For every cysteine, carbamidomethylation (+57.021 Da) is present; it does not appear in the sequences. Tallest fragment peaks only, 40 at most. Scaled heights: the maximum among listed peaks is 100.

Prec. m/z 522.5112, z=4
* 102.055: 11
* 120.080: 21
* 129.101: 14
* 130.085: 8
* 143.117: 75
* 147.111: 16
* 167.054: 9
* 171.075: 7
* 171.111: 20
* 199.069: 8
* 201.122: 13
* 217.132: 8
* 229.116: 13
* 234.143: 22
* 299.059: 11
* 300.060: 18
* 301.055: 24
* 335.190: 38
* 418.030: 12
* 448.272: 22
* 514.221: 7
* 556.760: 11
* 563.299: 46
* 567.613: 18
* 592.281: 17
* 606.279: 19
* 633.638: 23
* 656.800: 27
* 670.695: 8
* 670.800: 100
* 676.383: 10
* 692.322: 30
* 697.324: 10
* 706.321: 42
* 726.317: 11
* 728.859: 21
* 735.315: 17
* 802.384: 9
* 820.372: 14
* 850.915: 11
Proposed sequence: AVESPFSLSAIAEALDITSK plus a calcium ion in place of two protons (+37.947 Da), site not determined [90%]
Measured neutral mass: 2086.016 Da
Ion assignments:
102.055 immonium E
120.080 immonium F
129.101 y1-H2O
130.085 y1-NH3
143.117 a2
147.111 y1
171.111 b2
234.143 y2
335.190 y3
448.272 y4
563.299 y5
676.383 y6
728.859 y14 2+
802.384 y15 2+
850.915 y16 2+

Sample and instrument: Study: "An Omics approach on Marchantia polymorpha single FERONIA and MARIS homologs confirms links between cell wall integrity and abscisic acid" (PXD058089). The sample was prepared from Marchantia polymorpha. Experimental condition: run type: fraction series; material: thallus with rhizoids; pooled conditions: Tak-1, Tak-2, Mpfer-1, Mpmri-1; extract: strong cation exchange fractionation; fraction: SCX fraction 7. The proteins were cleaved with trypsin. Instrument and fragmentation method: Q Exactive Plus, HCD.